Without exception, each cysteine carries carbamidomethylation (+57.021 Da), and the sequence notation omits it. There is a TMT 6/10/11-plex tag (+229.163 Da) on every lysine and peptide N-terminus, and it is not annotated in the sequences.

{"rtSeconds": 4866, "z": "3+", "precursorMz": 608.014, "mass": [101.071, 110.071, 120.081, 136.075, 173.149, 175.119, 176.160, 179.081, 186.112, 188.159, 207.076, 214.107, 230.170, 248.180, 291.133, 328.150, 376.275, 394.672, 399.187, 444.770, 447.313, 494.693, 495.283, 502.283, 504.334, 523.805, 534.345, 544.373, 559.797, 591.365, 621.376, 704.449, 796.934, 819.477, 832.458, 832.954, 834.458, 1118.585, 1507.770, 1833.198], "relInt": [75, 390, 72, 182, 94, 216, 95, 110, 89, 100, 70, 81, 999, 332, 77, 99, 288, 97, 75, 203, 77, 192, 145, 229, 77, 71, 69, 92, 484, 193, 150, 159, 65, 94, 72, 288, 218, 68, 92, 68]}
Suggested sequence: WKDDDISQK (confidence 0.99)
Mods: only the fixed ones | Chemical formula: C73[13C]12H135N16[15N]3O24 | Explained intensity: 43% | Bond coverage: 6 of 8 | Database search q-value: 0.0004 | From protein: Holocytochrome c-type synthase (Hccs, P53702) | Protein positions: 141-149 | Organism: Mus musculus | Observed mass: 1821.020 Da | Stretches of unproven order: W1-D3
Ion assignments:
tag ion 230.170
b5²⁺ 559.797
y1 376.275
b4²⁺ 502.283
b3²⁺ 444.770
y3 591.365
y4 704.449
y5 819.477
y2 504.334
immonium Q 101.071
b5 1118.585

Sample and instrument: The specimen is from Mus musculus. The proteins underwent trypsin digestion. Recorded with HCD fragmentation (instrument: Q Exactive).